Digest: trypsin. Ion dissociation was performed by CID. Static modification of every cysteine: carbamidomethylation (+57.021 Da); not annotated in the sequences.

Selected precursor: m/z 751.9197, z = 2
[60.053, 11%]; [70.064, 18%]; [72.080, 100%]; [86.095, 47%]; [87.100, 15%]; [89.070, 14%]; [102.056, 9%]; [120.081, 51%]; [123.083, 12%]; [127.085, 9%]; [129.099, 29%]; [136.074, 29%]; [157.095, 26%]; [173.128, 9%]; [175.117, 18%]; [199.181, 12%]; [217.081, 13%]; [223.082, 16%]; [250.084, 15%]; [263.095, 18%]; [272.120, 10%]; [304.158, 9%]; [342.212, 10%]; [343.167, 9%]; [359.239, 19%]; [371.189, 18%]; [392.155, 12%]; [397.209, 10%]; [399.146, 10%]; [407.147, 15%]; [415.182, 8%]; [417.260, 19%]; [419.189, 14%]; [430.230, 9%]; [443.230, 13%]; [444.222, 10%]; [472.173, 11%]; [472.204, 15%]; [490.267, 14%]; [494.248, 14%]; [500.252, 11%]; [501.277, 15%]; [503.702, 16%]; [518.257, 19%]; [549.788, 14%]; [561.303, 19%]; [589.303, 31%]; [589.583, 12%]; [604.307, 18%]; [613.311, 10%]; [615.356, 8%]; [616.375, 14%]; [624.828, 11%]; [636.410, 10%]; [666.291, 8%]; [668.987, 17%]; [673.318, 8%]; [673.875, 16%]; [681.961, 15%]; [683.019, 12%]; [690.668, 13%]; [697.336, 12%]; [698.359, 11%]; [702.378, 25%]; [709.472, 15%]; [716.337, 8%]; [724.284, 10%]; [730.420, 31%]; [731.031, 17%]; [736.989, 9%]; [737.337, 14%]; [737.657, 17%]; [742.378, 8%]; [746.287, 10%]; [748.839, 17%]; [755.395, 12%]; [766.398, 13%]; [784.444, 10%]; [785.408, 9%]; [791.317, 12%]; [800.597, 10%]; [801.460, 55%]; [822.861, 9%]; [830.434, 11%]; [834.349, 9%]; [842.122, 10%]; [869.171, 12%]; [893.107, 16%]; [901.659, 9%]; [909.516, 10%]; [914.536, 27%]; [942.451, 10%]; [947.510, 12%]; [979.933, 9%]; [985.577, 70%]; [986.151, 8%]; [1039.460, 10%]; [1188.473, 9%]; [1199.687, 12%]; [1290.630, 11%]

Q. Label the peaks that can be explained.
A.
175.12	y1 +R
359.24	y3 +AI
616.38	y6 +TVG
730.42	y7 +N
801.46	y8 +A
914.54	y9 +L
985.58	y10 +A
1199.69	y12 +DV
673.88	y13^2 +F
157.10	b2 +GV
419.19	b4 +FD
518.26	b5 +V
589.30	b6 +A
702.38	b7 +L
342.21	y3-NH3
784.44	y8-NH3
500.25	b5-H2O
755.40	b8-H2O
490.27	a5
561.30	a6
72.08	immonium V
86.10	immonium L/I
120.08	immonium F

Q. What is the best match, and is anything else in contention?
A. {"GVFDVALANTVGAIR": 0.99}

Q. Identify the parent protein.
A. Hydantoinase/oxoprolinase family protein (hyuA, I3R9W6), residues 419 to 433.

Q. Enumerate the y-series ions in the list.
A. y1, y3, y6, y7, y8, y9, y10, y12 and y13.

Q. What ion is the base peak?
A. The peak at m/z 72.080 is immonium V: the immonium ion of valine.